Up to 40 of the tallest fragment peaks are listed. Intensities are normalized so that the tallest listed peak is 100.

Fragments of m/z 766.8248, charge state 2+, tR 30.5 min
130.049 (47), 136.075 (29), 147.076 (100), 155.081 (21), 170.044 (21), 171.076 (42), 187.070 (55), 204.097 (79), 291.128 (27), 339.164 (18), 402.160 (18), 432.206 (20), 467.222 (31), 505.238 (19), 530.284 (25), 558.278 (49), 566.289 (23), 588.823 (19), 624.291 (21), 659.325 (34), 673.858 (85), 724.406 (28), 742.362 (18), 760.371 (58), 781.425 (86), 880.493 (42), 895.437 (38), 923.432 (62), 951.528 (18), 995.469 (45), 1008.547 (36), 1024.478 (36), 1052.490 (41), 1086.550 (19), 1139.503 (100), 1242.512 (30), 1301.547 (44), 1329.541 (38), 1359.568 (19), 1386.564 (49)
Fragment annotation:
y1-NH3 130.05
imm. Y 136.08
y1 147.08
y2-NH3 187.07
y2 204.10
y3 291.13
a5 530.28
b5 558.28
b6 659.33
b7-H2O 742.36
b7 760.37
a8 895.44
b8 923.43
b9 1024.48
b10 1139.50
b11 1242.51
a12 1301.55
b12 1329.54
b13 1386.56
Peptide call: RGNMVTTYTDCSGQ
P(correct): 0.99
Modifications: none; Molecular formula: C60H97N19O24S2; Monoisotopic mass: 1531.6395 Da; Error: -2.9 ppm; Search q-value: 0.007; From protein: DnaJ homolog subfamily B member 9 (DNAJB9, Q9UBS3); Position in protein: 210-223; Species: Homo sapiens

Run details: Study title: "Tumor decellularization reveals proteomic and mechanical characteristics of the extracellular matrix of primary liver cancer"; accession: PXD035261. Organism: Homo sapiens. Digestion of the proteins employed trypsin. Tandem mass spectra were obtained on Orbitrap Fusion Lumos by means of HCD fragmentation.